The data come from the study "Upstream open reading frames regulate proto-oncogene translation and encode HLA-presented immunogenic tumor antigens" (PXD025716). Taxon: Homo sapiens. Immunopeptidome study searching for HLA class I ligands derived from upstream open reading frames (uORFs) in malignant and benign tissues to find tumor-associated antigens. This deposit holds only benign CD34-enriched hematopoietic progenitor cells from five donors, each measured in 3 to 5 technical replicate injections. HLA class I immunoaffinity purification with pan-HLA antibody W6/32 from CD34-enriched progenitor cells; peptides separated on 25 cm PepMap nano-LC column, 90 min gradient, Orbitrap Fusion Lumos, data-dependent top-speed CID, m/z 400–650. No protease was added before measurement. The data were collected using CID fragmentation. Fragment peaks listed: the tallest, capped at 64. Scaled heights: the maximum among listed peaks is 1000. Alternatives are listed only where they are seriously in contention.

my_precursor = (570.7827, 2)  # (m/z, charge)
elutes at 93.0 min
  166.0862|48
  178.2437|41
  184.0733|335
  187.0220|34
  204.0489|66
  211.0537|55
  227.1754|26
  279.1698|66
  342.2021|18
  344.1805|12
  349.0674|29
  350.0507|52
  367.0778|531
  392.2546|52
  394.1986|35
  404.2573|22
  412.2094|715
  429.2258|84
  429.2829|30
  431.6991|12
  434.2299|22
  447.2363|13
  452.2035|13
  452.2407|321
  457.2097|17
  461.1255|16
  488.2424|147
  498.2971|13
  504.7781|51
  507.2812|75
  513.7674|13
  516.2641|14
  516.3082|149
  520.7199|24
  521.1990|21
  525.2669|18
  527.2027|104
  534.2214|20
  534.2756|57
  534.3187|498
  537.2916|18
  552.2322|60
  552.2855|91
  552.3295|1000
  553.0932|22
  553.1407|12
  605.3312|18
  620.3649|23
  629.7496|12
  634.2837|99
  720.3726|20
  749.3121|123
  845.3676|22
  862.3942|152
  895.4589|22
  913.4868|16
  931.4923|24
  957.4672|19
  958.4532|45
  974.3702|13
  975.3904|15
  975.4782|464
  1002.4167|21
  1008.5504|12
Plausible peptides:
  NYDQLDLLF: 99%
Mods: none | Molecular formula: C53H77N11O17 | Monoisotopic mass: 1139.5499 Da | Precursor mass error: +0.8 ppm | Bond coverage: 5 of 8 | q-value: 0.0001 | Protein: Serine/threonine-protein kinase B-raf (BRAF, P15056) | Residues whose order the peaks leave open: N1-Q4
Explained peaks: 975.4782 b8; 862.3942 b7; 749.3121 b6; 634.2837 b5; 507.2812 y4; 279.1698 y2; 392.2546 y3; 166.0862 y1; 958.4532 b8-NH3; 620.3649 y5; 845.3676 b7-NH3; 521.1990 b4; 957.4672 b8-H2O